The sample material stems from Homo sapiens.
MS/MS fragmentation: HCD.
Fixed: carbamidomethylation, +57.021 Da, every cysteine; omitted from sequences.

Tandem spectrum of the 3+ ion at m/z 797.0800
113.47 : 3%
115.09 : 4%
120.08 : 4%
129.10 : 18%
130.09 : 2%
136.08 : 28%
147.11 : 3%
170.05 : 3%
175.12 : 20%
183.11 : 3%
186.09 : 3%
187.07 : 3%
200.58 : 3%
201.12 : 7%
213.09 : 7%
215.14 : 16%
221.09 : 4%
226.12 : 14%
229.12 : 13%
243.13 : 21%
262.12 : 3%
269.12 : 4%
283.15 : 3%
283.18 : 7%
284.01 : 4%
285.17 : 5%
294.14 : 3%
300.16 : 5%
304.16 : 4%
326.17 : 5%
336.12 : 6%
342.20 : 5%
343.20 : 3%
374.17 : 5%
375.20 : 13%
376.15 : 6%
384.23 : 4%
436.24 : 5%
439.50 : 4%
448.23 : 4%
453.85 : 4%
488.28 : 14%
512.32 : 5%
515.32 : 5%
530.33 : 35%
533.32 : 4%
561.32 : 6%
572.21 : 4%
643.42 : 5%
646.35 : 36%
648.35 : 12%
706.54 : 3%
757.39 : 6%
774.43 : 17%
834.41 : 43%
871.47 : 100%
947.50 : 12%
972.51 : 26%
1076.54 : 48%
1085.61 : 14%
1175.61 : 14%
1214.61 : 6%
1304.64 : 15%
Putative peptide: RQYLSGELEVELTPQGTLAER
Certainty: 90%
Chemical formula: C103H169N29O36
Explained intensity: 74%
Cleavages seen: 16 of 20
Protein match: Succinyl-CoA:3-ketoacid coenzyme A transferase 1, mitochondrial (OXCT1, P55809)
Order not fixed by the main ion series: R1-Q2, G6-E7, P14-Q15, G16-T17
Fragment annotation: 871.47 y8; 1076.54 b9; 834.41 b7; 646.35 y6; 136.08 immonium Y; 972.51 y9; 243.13 int(EL); 175.12 y1; 215.14 int(LT); 1304.64 b11; 488.28 y4; 1085.61 y10; 1175.61 b10; 226.12 int(PQ); 375.20 y3; 229.12 int(EV); 947.50 b8; 648.35 b5; 201.12 int(LS); 757.39 y7-NH3; 561.32 b4; 342.20 int(LEV); 285.17 b2; 300.16 int(GEL); 436.24 y8^2; 304.16 y2; 448.23 b3; 533.32 a4; 343.20 int(GTLA); 183.11 int(LS-H2O); 187.07 int(GE); 186.09 int(QG)